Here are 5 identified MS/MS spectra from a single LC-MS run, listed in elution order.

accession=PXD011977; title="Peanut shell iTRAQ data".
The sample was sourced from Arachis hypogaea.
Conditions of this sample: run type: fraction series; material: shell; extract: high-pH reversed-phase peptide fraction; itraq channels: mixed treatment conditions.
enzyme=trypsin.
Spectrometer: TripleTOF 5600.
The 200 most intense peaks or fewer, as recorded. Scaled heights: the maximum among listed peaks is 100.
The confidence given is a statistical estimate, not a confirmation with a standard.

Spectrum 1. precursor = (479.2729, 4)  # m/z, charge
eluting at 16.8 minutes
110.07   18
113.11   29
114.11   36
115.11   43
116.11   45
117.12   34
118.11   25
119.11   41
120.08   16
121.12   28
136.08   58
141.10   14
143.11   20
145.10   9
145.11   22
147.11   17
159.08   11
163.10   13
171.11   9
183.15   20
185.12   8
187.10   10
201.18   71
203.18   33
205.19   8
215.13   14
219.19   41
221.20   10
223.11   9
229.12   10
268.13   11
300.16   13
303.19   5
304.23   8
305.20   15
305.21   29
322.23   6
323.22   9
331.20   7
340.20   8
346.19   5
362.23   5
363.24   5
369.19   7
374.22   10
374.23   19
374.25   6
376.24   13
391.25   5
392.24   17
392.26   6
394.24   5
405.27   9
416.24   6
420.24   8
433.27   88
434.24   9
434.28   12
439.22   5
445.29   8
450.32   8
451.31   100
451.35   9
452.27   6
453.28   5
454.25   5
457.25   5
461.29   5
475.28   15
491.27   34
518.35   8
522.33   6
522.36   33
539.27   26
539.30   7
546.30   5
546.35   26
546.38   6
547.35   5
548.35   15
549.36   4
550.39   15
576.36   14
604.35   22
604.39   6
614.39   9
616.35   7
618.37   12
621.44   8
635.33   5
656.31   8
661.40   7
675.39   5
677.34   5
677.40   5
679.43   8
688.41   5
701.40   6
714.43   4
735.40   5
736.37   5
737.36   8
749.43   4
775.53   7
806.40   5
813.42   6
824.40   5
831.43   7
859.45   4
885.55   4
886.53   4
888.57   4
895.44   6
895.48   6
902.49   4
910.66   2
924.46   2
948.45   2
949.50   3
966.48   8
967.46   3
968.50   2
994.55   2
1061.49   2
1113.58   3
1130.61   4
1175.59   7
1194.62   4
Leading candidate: (itraq8)-SM(ox)PTSAALDVVAK(itraq8) (prob. 0.99)
Formula: C69[13C]14H144N20[15N]2O26S
Explained intensity: 34%
Protein: phosphoglucomutase (alpha-D-glucose-1,6-bisphosphate-dependent) (Ahy_A05g022320, A0A444Z2W0)
Identified fragments:
451.31  y(1)
116.11  reporter ion
115.11  reporter ion
119.11  reporter ion
114.11  reporter ion
117.12  reporter ion
522.36  y(2)
113.11  reporter ion
305.21  cleaved tag
121.12  reporter ion
539.27  b(2)
118.11  reporter ion
392.24  b(1)
475.28  b(2)-CH4SO
434.28  y(1)-NH3
621.44  y(3)
737.36  b(4)
966.48  b(7)
604.39  y(3)-NH3
895.44  b(6)
806.40  b(5)-H2O
824.40  b(5)
688.41  y(11)^2
902.49  b(7)-CH4SO
1194.62  b(9)
948.45  b(7)-H2O

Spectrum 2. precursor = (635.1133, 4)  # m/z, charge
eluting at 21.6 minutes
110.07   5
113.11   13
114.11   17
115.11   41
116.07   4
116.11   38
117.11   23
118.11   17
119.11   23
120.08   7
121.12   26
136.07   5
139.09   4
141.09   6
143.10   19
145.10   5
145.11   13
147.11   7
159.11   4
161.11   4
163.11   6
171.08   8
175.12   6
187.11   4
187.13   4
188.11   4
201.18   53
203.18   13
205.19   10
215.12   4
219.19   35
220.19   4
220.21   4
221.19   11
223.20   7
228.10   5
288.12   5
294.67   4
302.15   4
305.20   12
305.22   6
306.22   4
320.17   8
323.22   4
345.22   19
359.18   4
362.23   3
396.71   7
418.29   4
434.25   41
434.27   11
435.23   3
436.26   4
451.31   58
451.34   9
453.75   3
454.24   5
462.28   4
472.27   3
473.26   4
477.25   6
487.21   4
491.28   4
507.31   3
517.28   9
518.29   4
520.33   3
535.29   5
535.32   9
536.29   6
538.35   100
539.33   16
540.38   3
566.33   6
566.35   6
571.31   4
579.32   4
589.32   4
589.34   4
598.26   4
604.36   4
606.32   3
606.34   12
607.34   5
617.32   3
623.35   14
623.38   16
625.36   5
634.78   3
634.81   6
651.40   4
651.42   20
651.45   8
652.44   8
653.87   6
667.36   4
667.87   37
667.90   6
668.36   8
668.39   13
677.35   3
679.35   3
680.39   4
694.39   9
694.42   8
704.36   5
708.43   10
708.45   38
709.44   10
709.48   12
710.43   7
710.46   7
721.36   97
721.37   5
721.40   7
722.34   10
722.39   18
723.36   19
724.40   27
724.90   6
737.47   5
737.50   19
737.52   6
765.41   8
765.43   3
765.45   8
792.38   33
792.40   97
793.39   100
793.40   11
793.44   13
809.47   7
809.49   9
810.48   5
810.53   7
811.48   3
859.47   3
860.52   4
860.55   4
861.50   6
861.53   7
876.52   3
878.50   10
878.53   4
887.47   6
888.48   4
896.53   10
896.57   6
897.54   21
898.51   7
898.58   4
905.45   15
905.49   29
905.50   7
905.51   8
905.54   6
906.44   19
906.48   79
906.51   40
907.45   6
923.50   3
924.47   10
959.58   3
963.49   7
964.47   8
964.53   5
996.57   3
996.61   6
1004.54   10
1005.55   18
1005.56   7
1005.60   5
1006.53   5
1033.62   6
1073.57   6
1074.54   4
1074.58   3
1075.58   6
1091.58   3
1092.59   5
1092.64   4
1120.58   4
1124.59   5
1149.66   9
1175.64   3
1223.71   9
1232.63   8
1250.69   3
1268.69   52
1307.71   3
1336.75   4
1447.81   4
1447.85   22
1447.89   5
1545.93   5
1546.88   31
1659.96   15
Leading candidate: (itraq8)-K(itraq8)PAEDGQLVILAAGDK(itraq8) (prob. 0.99)
Formula: C92[13C]21H193N28[15N]3O33
Explained intensity: 23%
Protein: Glyoxylate/succinic semialdehyde reductase (Ahy_A02g009788, A0A445EID0)
Identified fragments:
451.31  y(1)
115.11  reporter ion
116.11  reporter ion
667.87  b(7)^2
1546.88  b(9)
724.40  b(8)^2
121.12  reporter ion
119.11  reporter ion
117.11  reporter ion
1447.85  b(8)
114.11  reporter ion
118.11  reporter ion
623.38  y(3)
1659.96  b(10)
113.11  reporter ion
606.34  y(3)-NH3
305.20  cleaved tag
434.27  y(1)-NH3
878.50  y(6)
1149.66  b(5)
694.39  y(4)
668.36  b(7)^2+i
765.45  y(5)
724.90  b(8)^2+i
737.52  b(1)
566.33  b(5)-H2O^2
861.50  y(6)-NH3
566.35  y(2)
607.34  y(3)-NH3+i
860.52  y(6)-H2O
878.53  b(11)-NH3^2
677.35  y(4)-NH3
Looks chimeric with: (itraq8)-ETADALVSTGLSK(itraq8), charge 3, m/z 634.02; its peaks: b(2) 535.29, y(2) 538.35, y(3) 651.42, y(4) 708.45, b(4) 721.36, b(5) 792.40, y(5) 809.49, y(6) 896.53, b(6) 905.49, b(7) 1004.54, b(8) 1091.58

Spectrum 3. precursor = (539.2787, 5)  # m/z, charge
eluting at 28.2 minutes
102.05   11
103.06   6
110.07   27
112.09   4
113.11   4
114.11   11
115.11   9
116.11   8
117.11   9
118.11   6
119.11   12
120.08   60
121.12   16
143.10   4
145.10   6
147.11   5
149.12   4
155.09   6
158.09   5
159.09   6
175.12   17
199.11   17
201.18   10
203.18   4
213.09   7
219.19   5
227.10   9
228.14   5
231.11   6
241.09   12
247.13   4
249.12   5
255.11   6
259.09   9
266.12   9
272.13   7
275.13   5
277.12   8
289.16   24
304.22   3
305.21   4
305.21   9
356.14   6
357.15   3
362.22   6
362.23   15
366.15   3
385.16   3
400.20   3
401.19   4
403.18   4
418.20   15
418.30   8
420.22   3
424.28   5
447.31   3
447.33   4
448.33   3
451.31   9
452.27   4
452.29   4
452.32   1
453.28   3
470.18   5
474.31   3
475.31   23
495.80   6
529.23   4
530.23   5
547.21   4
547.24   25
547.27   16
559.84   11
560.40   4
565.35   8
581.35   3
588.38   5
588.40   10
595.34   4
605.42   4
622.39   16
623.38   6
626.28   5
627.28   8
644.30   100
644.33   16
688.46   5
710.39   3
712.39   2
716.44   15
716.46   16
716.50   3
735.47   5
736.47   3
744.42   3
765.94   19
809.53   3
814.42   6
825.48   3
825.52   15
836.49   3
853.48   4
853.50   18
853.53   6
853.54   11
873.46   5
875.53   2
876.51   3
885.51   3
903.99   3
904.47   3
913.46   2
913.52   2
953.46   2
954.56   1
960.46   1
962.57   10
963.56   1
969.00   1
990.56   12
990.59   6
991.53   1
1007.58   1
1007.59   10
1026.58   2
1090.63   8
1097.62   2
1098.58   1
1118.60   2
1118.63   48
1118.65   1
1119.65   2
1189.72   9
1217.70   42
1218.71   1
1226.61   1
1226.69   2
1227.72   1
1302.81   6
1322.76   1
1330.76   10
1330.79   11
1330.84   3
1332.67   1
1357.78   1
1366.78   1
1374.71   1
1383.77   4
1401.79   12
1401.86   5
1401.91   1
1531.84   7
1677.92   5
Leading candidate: (itraq8)-GILQHHQVIAEFEEIPEENR (prob. 0.99)
Formula: C112[13C]7H186N33[15N]O37
Explained intensity: 61%
Identified fragments:
644.30  y(5)
1118.63  b(7)
1217.70  b(8)
110.07  imm. H
547.24  y(4)
289.16  y(2)
475.31  b(2)
765.94  b(11)^2
175.12  y(1)
199.11  int PE-CO
121.12  reporter ion
716.46  b(4)
825.52  a(5)
418.20  y(3)
362.23  b(1)
119.11  reporter ion
102.05  imm. E
559.84  b(7)^2
114.11  reporter ion
1330.79  b(9)
962.57  a(6)
588.40  b(3)
227.10  int PE
305.21  cleaved tag
1189.72  a(8)
117.11  reporter ion
115.11  reporter ion
259.09  int EE
266.12  int QH
277.12  int EF
627.28  y(5)-NH3
1090.63  a(7)
116.11  reporter ion
272.13  y(2)-NH3
118.11  reporter ion
356.14  int PEE
495.80  b(6)^2
990.59  b(6)
853.53  b(5)
1302.81  a(9)
626.28  y(5)-H2O
249.12  int EF-CO
1401.86  b(10)
158.09  y(1)-NH3
470.18  int PEEN
275.13  int HH
1677.92  b(12)
228.14  int QV
530.23  y(4)-NH3
688.46  a(4)
113.11  reporter ion
247.13  int HH-CO
112.09  imm. R-NH3
529.23  y(4)-H2O
403.18  int QHH
447.33  a(2)
401.19  y(3)-NH3
1383.77  b(10)-H2O
560.40  a(3)
903.99  b(13)^2
836.49  b(5)-NH3
400.20  y(3)-H2O
357.15  int PEE+i
963.56  a(6)+i
1218.71  b(8)+i

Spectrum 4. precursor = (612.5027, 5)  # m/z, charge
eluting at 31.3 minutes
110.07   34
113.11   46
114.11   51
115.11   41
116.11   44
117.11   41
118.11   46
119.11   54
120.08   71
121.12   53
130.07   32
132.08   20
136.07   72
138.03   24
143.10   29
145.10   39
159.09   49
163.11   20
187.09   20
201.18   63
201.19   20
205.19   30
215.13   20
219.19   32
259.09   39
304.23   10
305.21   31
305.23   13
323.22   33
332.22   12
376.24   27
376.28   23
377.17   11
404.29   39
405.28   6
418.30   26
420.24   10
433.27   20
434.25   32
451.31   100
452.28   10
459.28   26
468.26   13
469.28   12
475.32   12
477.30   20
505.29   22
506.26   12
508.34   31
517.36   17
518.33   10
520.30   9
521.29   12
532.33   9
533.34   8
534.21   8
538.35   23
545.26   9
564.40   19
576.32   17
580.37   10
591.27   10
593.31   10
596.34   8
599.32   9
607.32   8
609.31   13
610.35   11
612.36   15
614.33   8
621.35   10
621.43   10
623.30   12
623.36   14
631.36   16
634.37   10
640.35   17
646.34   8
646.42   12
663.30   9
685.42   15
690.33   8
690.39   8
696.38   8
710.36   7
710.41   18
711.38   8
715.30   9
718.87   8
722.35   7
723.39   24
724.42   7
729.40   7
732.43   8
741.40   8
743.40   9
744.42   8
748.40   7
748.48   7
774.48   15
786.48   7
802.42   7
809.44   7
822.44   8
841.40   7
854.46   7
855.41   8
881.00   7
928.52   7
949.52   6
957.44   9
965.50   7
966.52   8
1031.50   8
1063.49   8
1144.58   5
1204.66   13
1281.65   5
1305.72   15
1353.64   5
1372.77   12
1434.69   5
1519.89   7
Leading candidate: (itraq8)-ATYTLNEDGTVHVLNETWSDGK(itraq8) (prob. 0.90)
Formula: C120[13C]14H208N34[15N]2O45
Explained intensity: 38%
Protein: Lipocalin/cytosolic fatty-acid binding domain-containing protein (Ahy_A01g001344, A0A445EMX2)
Identified fragments:
451.31  y(1)
136.07  imm. Y
119.11  reporter ion
121.12  reporter ion
114.11  reporter ion
159.09  imm. W
113.11  reporter ion
118.11  reporter ion
116.11  reporter ion
117.11  reporter ion
115.11  reporter ion
110.07  imm. H
508.34  y(2)
305.21  cleaved tag
376.24  b(1)
459.28  b(2)-H2O
723.39  b(4)-H2O
477.30  b(2)
710.41  y(4)
640.35  b(3)
623.36  y(3)
1031.50  b(16)^2
741.40  b(4)
854.46  b(5)
1353.64  y(9)
1434.69  y(10)-H2O

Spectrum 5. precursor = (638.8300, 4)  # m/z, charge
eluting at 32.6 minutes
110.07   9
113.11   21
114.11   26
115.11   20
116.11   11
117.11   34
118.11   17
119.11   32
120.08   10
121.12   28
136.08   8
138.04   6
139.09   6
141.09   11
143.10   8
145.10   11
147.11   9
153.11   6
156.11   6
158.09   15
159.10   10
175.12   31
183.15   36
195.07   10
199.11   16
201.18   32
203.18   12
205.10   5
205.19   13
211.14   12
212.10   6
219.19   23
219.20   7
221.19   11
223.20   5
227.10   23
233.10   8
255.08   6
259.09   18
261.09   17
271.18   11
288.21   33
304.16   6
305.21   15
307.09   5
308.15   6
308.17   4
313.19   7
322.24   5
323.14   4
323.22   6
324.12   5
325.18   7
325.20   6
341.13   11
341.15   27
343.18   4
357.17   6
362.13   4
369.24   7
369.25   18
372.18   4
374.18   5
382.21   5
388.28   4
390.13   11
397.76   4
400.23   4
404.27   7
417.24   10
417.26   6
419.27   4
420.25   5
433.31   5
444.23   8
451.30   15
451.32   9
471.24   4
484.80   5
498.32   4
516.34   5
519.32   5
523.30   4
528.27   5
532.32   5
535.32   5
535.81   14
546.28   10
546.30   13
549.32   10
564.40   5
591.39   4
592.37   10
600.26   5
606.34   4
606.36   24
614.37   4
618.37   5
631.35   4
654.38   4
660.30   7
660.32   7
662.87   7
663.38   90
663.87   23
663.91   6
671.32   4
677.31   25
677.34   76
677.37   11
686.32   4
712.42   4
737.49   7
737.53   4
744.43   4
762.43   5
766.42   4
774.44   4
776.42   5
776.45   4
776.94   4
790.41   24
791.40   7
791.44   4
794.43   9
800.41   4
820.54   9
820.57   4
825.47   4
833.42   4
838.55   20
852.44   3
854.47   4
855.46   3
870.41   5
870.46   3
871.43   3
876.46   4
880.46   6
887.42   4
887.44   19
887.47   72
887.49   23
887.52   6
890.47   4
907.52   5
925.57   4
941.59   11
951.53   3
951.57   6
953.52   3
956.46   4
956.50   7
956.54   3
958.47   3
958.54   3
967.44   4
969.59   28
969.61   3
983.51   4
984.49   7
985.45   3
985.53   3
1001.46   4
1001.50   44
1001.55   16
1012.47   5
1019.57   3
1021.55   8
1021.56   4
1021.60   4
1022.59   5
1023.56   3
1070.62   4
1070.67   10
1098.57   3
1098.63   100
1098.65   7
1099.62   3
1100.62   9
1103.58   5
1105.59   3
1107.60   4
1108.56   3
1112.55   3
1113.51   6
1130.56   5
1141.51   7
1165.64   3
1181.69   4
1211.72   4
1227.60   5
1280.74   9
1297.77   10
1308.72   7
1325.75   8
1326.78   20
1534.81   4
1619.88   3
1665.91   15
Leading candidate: (itraq8)-K(itraq8)TMEINPENPIMEELR (prob. 0.99)
Formula: C96[13C]14H186N28[15N]2O34S2
Explained intensity: 53%
Identified fragments:
663.38  b(6)^2
677.34  y(5)
887.47  y(7)
1001.50  y(8)
183.15  int PI-CO
117.11  reporter ion
288.21  y(2)
119.11  reporter ion
175.12  y(1)
969.59  b(3)
121.12  reporter ion
341.15  int NPE
114.11  reporter ion
606.36  b(5)^2
790.41  y(6)
227.10  int PE
663.87  b(6)^2+i
113.11  reporter ion
115.11  reporter ion
838.55  b(2)
369.25  b(1)^2
259.09  int EE
118.11  reporter ion
261.09  int ME
199.11  int PE-CO
1665.91  b(9)
305.21  cleaved tag
158.09  y(1)-NH3
546.30  y(4)
211.14  int PI
116.11  reporter ion
390.13  int MEE
941.59  a(3)
271.18  y(2)-NH3
1297.77  a(6)
417.24  y(3)
820.54  b(2)-H2O
444.23  y(7)^2
1325.75  b(6)
660.30  y(5)-NH3
1098.65  b(4)
1308.72  b(6)-NH3
325.18  int INP
984.49  y(8)-NH3
737.49  b(1)
357.17  int EIN
212.10  int NP
951.57  b(3)-H2O
1113.51  y(9)-NH3
528.27  y(4)-H2O
374.18  int MEI
776.42  b(8)^2
1130.56  y(9)
600.26  int PIMEE
870.41  y(7)-NH3
1227.60  y(10)
372.18  int EEL
323.14  int NPE-H2O
362.13  int TME
671.32  y(11)^2
833.42  b(9)^2
1211.72  b(5)
983.51  y(8)-H2O
654.38  b(6)-H2O^2
1534.81  b(8)-NH3
400.23  y(3)-NH3
871.43  y(7)-NH3+i
1112.55  y(9)-H2O